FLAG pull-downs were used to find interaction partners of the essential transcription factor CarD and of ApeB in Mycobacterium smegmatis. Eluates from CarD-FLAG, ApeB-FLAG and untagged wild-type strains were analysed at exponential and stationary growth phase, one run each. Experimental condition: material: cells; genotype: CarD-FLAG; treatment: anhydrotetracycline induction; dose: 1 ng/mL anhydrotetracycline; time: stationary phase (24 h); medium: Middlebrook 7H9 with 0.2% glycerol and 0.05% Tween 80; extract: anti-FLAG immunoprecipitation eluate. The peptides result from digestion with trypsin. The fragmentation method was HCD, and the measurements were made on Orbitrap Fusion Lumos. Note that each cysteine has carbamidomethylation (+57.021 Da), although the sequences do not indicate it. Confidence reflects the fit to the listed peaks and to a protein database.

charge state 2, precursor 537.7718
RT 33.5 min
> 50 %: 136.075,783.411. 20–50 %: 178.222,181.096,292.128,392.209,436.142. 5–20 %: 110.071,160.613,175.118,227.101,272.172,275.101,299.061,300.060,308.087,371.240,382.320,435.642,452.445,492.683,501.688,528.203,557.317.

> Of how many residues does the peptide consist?
8 amino acid residues.

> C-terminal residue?
Arginine, written R.

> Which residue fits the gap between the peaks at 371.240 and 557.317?
The gap is 186.077, which matches tryptophan (W), residue mass 186.079.

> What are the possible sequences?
{"YQPEWVPR": "99%"}

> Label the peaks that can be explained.
136.075 immonium Y; 175.118 y1; 227.101 int. PE; 272.172 y2; 275.101 b2-17; 292.128 b2; 371.240 y3; 392.209 y6(2+); 557.317 y4; 783.411 y6

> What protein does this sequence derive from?
Lysylphosphatidylglycerol biosynthesis bifunctional protein LysX (lysX, A0QYV1), residues 536 to 543.